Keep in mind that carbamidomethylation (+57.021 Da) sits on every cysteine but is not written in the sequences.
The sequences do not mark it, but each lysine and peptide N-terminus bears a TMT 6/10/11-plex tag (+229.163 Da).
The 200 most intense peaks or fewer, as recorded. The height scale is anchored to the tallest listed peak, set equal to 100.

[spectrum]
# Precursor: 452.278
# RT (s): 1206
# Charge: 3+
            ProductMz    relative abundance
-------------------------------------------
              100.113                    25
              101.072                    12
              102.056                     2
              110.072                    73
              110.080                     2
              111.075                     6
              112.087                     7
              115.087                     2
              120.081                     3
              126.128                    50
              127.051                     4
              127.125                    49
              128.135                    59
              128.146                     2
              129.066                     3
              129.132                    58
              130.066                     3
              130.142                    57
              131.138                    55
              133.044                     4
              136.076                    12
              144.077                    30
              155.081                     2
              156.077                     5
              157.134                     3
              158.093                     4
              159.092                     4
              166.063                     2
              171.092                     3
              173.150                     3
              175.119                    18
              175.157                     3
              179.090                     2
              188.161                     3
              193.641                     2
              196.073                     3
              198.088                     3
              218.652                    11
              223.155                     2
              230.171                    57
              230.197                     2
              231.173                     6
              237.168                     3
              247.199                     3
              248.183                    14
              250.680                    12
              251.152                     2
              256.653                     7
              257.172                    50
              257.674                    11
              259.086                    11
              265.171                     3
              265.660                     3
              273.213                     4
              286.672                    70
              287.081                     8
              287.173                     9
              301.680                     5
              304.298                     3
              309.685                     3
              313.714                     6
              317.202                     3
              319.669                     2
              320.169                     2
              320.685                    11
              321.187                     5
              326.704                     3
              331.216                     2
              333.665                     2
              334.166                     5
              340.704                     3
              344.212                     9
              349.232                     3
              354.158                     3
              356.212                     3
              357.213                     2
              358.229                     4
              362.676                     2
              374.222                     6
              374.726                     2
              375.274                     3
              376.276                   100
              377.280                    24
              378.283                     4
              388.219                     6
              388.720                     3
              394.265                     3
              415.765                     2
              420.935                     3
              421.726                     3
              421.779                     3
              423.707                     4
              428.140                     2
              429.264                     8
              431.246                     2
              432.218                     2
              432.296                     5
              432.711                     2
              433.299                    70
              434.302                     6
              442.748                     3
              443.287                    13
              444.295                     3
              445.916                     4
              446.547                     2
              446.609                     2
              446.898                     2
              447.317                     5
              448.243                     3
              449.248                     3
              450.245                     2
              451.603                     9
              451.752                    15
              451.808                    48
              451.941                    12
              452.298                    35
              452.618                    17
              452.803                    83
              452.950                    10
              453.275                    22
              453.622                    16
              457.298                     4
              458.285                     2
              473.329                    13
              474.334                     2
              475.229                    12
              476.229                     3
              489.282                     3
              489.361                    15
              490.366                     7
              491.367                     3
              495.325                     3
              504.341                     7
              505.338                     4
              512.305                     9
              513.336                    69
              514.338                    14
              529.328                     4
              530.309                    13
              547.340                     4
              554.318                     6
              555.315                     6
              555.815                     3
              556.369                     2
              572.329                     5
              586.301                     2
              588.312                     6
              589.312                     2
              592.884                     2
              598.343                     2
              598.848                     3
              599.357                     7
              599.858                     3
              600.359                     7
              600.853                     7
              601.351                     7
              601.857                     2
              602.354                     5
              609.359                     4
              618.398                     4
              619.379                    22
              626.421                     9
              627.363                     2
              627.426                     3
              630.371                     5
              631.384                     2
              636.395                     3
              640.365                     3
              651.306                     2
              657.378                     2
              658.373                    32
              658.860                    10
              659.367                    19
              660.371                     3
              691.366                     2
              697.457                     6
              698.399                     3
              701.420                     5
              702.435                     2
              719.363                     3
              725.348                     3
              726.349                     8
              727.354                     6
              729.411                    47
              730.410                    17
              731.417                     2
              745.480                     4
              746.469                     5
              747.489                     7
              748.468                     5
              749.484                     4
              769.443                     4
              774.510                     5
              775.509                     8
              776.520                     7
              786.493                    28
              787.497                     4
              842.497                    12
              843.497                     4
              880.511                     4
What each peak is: 376.276: y1 | 513.336: y2 | 257.172: y2²⁺ | 626.421: y3 | 313.714: y3²⁺ | 697.457: y4 | 349.232: y4²⁺ | 344.212: b1 | 443.287: b2 | 530.309: b3 | 658.373: b4 | 729.411: b5 | 842.497: b6 | 495.325: y2-H2O | 512.305: b3-H2O | 640.365: b4-H2O | 701.420: a5 | 446.609: prec-NH3³⁺ | 450.245: QAIH internal | 101.072: imm. Q | 110.072: imm. H | 230.171: whole tag | 126.128: reporter ion | 127.125: reporter ion | 128.135: reporter ion | 129.132: reporter ion | 130.142: reporter ion | 131.138: reporter ion | 111.075: imm. H M+1 | 231.173: whole tag M+1 | 257.674: y2²⁺ M+1 | 377.280: y1 M+1 | 378.283: y1 M+2 | 514.338: y2 M+1 | 627.426: y3 M+1 | 730.410: b5 M+1 | 731.417: b5 M+2 | 843.497: b6 M+1
Leading candidate: NVSQAIHK
Conf.: 99%
Alternatives: none
PTMs: only the fixed ones
Molecular formula: C54[13C]8H105N15[15N]2O16
Calculated mass: 1353.8134 Da
Backbone bonds with an ion: 7 of 7
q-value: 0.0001
From protein: DNA polymerase beta (Polb, P06766)
Position in protein: 28-35

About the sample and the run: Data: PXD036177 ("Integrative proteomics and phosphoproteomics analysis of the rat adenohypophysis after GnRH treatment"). The sample comes from Rattus norvegicus. Protein cleavage by trypsin. For these measurements the instrument was Q Exactive HF and fragmentation was done by HCD.